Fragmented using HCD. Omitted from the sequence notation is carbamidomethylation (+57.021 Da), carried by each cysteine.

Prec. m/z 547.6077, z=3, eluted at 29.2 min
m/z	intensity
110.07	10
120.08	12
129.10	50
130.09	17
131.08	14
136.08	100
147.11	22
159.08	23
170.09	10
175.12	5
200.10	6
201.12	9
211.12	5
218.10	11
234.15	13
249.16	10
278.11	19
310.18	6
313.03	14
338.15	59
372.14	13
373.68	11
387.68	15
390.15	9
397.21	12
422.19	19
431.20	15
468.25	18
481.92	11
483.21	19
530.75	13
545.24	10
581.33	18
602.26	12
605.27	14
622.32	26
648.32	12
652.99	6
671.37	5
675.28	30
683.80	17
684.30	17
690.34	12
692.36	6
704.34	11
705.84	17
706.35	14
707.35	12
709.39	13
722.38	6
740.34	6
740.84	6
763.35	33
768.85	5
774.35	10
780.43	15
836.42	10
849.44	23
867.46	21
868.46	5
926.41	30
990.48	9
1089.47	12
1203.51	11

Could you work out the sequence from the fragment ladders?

For precursor m/z 547.6077 and charge 3+: neutral mass 1639.801 Da.

Series: y; read from: C-terminus; start: water plus a proton (19.018):
y1 147.11: +128.09 = K
y2 234.15: +87.04 = S
y3 397.21: +163.06 = Y
y4 468.25: +71.04 = A
y5 581.33: +113.08 = L/I
y6 709.39: +128.06 = Q
y7 780.43: +71.04 = A
y8 867.46: +87.03 = S
The gap from the last y ion to the whole peptide (MH+) is 773.35, which corresponds to an unresolved gap

b series | from N-terminus | start H+ (1.007):
b? 390.15: +389.14 = an unresolved gap
b? 675.28: +285.13 = perhaps E + R, or V + W (order unknown)
b? 774.35: +99.07 = V

Reading, N- to C-terminus: <gap 389.14><gap 285.13>VSAQLAYSK (unresolved stretches are given as masses). Leu and Ile weigh the same, so both are written L.

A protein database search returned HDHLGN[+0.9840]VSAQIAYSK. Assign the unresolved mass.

- HDH: calculated 389.145, observed 389.14
- LGN[+0.9840]: calculated 285.132, observed 285.13
Peptide mass: 1639.795 Da (calculated).

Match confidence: 0.99
What each peak is: 136.08 is imm. Y; 338.15 is b6 2+; 129.10 is y1-H2O; 675.28 is b6; 159.08 is int(SA); 849.44 is y8-H2O; 147.11 is y1; 867.46 is y8; 422.19 is b8-H2O 2+; 468.25 is y4; 581.33 is y5; 130.09 is y1-NH3; 387.68 is b7 2+; 431.20 is b8 2+; 780.43 is y7; 131.08 is int(SA-CO); 709.39 is y6; 234.15 is y2; 530.75 is b10 2+; 372.14 is b3-H2O; 397.21 is y3; 704.34 is b13 2+; 774.35 is b7; 110.07 is imm. H; 390.15 is b3; 200.10 is int(AQ); 692.36 is y6-NH3